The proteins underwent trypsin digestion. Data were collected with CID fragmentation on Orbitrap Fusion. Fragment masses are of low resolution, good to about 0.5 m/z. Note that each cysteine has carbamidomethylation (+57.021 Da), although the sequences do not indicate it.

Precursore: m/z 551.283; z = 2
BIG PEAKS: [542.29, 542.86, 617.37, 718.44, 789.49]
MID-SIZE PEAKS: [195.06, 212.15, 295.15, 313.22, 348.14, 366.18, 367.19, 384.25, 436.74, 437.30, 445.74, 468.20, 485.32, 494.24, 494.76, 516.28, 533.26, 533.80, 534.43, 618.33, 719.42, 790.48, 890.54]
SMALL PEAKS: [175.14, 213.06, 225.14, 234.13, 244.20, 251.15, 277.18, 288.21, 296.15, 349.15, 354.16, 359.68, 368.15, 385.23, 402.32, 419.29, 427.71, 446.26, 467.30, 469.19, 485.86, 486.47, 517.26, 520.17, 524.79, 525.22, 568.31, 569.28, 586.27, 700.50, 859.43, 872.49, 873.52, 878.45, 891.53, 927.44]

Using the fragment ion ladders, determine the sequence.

The precursor m/z of 551.283 at charge 2+ translates to a neutral mass of 1100.551 Da.

y ladder, starting at 19.018 for water plus a proton, read from the C-terminus:
y1 175.14: +156.12 = R
y2 288.21: +113.07 = L/I
y3 402.32: +114.11 = N
y4 516.28: +113.96 = N
y5 617.37: +101.09 = T
y6 718.44: +101.07 = T
y7 789.49: +71.05 = A
y8 890.54: +101.05 = T
Difference between MH+ and the last y ion: 211.02 = a gap that may be N + P (this step gives no order)

b ladder, starting at 1.007 for a proton, read from the N-terminus:
b2 212.15: +211.14 = a gap that may be N + P (this step gives no order)
b3 313.22: +101.07 = T
b4 384.25: +71.03 = A
b5 485.32: +101.07 = T
b6 586.27: +100.95 = T
b? 927.44: +341.17 = a gap, left open
Subtract the last b ion from the whole peptide (MH+, less water): 156.11 = R

These singly charged ions give only part of the sequence: [211.14]TATTNNLR. L stands for leucine or isoleucine, which have the same mass.

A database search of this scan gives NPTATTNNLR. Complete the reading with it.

NP weighs 211.096, for the gap of 211.14.
Its calculated mass is 1100.557 Da, and the precursor gives 1100.551.

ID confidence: near certain
Assigned peaks:
y1: 175.14
b2-NH3: 195.06
b2: 212.15
y2: 288.21
b3-H2O: 295.15
b3: 313.22
b4-H2O: 366.18
b4: 384.25
y3: 402.32
y8-H2O++: 436.74
y8++: 445.74
b5-H2O: 467.30
b5-NH3: 468.20
b5-NH3 13C: 469.19
b5: 485.32
y9++: 494.24
y4: 516.28
y4 13C: 517.26
prec-H2O++: 542.29
b6-H2O: 568.31
b6: 586.27
y5: 617.37
y5 13C: 618.33
y6: 718.44
y6 13C: 719.42
y7: 789.49
y7 13C: 790.48
y8-H2O: 872.49
y8: 890.54
y8 13C: 891.53
b9: 927.44